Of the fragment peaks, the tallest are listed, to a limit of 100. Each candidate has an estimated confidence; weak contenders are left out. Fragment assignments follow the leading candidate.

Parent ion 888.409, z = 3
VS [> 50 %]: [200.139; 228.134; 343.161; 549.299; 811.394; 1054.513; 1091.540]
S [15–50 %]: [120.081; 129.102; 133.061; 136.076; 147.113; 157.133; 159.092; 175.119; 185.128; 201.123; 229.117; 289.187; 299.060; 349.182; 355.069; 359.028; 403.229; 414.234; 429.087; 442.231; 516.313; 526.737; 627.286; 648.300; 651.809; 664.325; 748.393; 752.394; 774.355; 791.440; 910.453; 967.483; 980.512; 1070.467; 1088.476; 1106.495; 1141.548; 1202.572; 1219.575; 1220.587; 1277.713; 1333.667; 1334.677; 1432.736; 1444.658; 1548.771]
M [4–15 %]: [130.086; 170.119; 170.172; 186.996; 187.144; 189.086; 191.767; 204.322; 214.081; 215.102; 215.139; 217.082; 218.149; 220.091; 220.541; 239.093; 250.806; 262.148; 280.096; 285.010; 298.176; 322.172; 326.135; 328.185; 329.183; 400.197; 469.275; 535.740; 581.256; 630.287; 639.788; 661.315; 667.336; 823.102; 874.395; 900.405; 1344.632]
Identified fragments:
mz,ion
175.119,y1 +R
262.148,y2 +S
349.182,y3 +S
549.299,y5 +SI
664.325,y6 +D
811.394,y7 +F
910.453,y8 +V
967.483,y9 +G
1054.513,y10 +S
1141.548,y11 +S
1444.658,y14 +TDS
229.117,b2 +EV
343.161,b3 +N
627.286,b5 +HF
774.355,b6 +F
1106.495,b10
1219.575,b11 +I
326.135,b3-NH3
900.405,b8-H2O
1088.476,b10-H2O
651.809,b12-H2O++
201.123,a2
120.081,imm(F)
Suggested sequence: EVNHFFSGSTITDSSSGVFDSISSR
Estimated probability: 99%
Backbone bonds with an ion: 16 of 24
From protein: Oxysterol-binding protein-related protein 3 (OSBPL3, Q9H4L5)
Protein positions: 158-182
Species: Homo sapiens
Cleavage: one end was not made by the enzyme

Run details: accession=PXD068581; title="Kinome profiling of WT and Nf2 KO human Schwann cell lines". The sample material stems from Homo sapiens. The sample: strain: hTERT ipn02.3 2lambda Schwann cell line; material: cultured Schwann cells; genotype: NF2 knockout; clone: NF2 knockout clone 3; medium: DMEM with 10% fetal bovine serum; extract: multiplexed kinase inhibitor bead (MIB) enrichment. The protease used was trypsin. Instrument: Q Exactive HF; fragmentation: HCD.